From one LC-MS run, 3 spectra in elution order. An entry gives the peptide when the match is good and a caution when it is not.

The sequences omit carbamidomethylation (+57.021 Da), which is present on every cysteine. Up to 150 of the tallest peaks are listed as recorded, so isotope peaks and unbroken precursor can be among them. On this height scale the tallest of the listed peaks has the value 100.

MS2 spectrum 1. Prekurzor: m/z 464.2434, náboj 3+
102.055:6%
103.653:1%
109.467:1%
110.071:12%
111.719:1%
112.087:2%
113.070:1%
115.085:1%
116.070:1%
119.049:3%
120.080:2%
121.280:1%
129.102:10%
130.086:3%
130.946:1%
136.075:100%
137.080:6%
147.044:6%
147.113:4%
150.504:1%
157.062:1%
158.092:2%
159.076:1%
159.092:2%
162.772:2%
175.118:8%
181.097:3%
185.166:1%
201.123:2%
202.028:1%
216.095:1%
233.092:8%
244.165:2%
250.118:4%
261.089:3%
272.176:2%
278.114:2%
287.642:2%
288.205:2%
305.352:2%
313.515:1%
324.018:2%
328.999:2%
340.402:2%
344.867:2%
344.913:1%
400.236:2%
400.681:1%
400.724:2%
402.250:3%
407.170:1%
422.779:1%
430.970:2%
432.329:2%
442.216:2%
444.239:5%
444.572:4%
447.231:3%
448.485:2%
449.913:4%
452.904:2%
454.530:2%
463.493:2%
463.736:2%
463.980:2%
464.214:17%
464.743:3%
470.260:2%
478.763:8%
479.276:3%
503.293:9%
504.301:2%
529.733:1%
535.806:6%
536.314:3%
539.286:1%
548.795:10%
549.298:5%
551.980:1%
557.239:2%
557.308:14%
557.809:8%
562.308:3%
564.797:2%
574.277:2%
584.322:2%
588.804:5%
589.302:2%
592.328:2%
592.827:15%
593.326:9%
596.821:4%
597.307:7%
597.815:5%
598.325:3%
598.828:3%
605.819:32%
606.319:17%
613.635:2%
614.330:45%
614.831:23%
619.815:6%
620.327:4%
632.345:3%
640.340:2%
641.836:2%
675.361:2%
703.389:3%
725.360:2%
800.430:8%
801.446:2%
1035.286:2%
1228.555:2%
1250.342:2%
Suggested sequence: YN[Deamidated]RRPAETNLR (toss-up); else YNR[Deamidated]RPAETNLR (toss-up)
These differ only in where the modification sits.
Marked peaks, taking the likeliest candidate: 175.118 y1, 288.205 y2, 402.250 y3, 503.293 y4, 632.345 y5, 703.389 y6, 800.430 y7, 400.724 y7²⁺, 478.763 y8²⁺, 614.330 y10²⁺, 158.092 y1-NH3, 470.260 y8-NH3²⁺, 605.819 y10-NH3²⁺, 261.089 b2-H2O, 574.277 b4-NH3, 287.642 b4-NH3²⁺, 102.055 Imm-E, 112.087 Imm-R-NH3, 136.075 Imm-Y, 137.080 Imm-Y+i, 606.319 y10-NH3²⁺+i, 614.831 y10²⁺+i

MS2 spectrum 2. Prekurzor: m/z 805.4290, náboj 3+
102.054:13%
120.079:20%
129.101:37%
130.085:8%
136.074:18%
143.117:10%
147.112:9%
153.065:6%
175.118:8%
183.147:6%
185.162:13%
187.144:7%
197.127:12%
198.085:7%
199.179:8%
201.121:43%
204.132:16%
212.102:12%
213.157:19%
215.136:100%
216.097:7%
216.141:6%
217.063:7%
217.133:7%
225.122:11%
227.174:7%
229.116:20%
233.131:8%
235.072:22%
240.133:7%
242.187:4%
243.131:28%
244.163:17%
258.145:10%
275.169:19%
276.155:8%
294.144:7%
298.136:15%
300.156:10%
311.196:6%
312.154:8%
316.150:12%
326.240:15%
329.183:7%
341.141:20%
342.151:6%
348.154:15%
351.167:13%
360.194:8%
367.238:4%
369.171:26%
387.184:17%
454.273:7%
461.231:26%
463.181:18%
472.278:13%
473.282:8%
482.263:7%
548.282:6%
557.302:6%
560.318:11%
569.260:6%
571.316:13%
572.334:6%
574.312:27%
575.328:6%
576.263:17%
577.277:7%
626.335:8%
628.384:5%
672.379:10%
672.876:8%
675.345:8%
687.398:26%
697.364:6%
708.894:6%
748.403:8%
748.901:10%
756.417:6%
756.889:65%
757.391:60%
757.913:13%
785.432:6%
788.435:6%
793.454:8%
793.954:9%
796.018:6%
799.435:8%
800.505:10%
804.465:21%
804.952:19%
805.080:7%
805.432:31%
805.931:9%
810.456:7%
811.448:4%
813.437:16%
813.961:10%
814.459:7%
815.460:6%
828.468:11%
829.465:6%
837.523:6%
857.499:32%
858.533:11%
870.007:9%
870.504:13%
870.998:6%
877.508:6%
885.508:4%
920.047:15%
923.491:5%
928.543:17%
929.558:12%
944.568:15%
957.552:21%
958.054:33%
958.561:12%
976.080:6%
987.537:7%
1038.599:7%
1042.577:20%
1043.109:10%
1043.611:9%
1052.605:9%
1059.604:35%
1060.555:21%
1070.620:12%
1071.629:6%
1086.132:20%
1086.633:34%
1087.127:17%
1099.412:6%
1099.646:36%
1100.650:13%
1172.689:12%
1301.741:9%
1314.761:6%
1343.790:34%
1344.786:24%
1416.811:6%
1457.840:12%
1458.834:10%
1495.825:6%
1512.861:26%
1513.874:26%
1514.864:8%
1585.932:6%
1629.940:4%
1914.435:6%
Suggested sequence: ELSGLGSALKN[Deamidated]PFGNAGLLLGEAGK (likely); else ELSGLGSALKNPFGNAGLLLGEAGK via the M+1 peak (long shot); else ELSGLGSALKNPFGN[Deamidated]AGLLLGEAGK (long shot)
Marked peaks, taking the likeliest candidate: 147.112 y1, 204.132 y2, 275.169 y3, 461.231 y5, 574.312 y6, 687.398 y7, 857.499 y9, 928.543 y10, 1042.577 y11, 243.131 b2, 387.184 b4, 129.101 y1-H2O, 130.085 y1-NH3, 258.145 y3-NH3, 225.122 b2-H2O, 312.154 b3-H2O, 369.171 b4-H2O, 482.263 b5-H2O, 102.054 a1, 215.136 a2, 799.435 precursor-H2O³⁺, 805.432 precursor³⁺, 198.085 GSA-H2O internal, 216.097 GSA internal, 120.079 Imm-F, 216.141 a2+i

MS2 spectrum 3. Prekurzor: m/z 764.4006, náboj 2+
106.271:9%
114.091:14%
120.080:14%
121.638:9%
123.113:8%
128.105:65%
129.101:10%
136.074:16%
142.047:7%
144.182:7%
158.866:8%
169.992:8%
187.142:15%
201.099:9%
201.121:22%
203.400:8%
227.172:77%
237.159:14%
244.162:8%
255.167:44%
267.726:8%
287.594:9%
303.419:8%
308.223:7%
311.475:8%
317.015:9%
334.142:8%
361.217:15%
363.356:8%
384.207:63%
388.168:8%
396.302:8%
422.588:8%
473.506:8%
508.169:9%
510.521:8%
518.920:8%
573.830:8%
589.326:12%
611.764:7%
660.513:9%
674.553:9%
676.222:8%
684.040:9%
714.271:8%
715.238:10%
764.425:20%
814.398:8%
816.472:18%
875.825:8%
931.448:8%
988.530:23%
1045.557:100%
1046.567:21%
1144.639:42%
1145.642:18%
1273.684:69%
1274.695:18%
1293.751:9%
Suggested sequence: [Acetyl]-LVEVGGDVQLDSVR (very likely)
Marked peaks: 361.217 y3, 589.326 y5, 816.472 y7, 255.167 b2, 384.207 b3, 237.159 b2-H2O, 128.105 a1, 227.172 a2

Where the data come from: Organism(s): Homo sapiens. Protease used: trypsin. Spectra were acquired by HCD fragmentation.